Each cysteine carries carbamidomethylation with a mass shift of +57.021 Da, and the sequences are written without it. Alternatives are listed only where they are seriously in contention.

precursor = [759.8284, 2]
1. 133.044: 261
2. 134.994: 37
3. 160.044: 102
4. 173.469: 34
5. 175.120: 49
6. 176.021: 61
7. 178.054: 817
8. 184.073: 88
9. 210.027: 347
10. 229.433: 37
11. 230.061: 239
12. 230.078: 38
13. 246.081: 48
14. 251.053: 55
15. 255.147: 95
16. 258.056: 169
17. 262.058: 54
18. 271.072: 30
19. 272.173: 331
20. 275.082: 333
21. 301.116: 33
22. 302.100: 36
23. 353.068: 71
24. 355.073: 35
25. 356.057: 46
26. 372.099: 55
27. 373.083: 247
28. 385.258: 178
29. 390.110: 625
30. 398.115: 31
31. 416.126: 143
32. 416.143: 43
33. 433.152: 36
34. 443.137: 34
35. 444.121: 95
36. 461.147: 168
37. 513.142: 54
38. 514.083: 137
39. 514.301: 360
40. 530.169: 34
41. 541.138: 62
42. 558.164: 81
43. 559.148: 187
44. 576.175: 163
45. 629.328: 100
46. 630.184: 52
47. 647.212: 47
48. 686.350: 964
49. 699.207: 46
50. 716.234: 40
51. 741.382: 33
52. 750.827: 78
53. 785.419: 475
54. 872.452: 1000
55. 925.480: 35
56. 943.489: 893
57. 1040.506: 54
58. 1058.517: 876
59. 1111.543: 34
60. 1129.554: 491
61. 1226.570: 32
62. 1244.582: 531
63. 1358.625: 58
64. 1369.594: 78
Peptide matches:
#1 CNDADASVGDELPR (0.99)
Molecular formula: C59H95N19O26S; Calculated monoisotopic mass: 1517.6416 Da; Explained intensity: 78%; Bonds covered: 13 of 13; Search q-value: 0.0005; Organism: Kuenenia stuttgartiensis; Residues whose order the peaks leave open: none
Ion assignments:
| m/z | ion |
|---|---|
| 133.044 | a1 |
| 175.120 | y1 |
| 230.078 | internal ND |
| 255.147 | y2-NH3 |
| 258.056 | b2-NH3 |
| 272.173 | y2 |
| 275.082 | b2 |
| 301.116 | internal NDA |
| 302.100 | internal DAD |
| 372.099 | b3-H2O |
| 373.083 | b3-NH3 |
| 385.258 | y3 |
| 390.110 | b3 |
| 416.143 | internal NDAD |
| 433.152 | a4 |
| 443.137 | b4-H2O |
| 444.121 | b4-NH3 |
| 461.147 | b4 |
| 514.301 | y4 |
| 558.164 | b5-H2O |
| 559.148 | b5-NH3 |
| 576.175 | b5 |
| 629.328 | y5 |
| 630.184 | b6-NH3 |
| 647.212 | b6 |
| 686.350 | y6 |
| 716.234 | b7-H2O |
| 750.827 | p-H2O++ |
| 785.419 | y7 |
| 872.452 | y8 |
| 925.480 | y9-H2O |
| 943.489 | y9 |
| 1040.506 | y10-H2O |
| 1058.517 | y10 |
| 1111.543 | y11-H2O |
| 1129.554 | y11 |
| 1226.570 | y12-H2O |
| 1244.582 | y12 |
| 1358.625 | y13 |

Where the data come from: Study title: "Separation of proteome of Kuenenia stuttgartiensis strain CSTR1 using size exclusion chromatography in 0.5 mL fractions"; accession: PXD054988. This one is from Candidatus Kuenenia stuttgartensis. Cell extract of the anammox bacterium Kuenenia stuttgartiensis strain CSTR1 was separated by size exclusion chromatography into 0.5 mL fractions. Each fraction and the crude extract were analysed by shotgun proteomics to map protein elution profiles. Digested with trypsin. How were the spectra acquired? On Orbitrap Fusion, using HCD.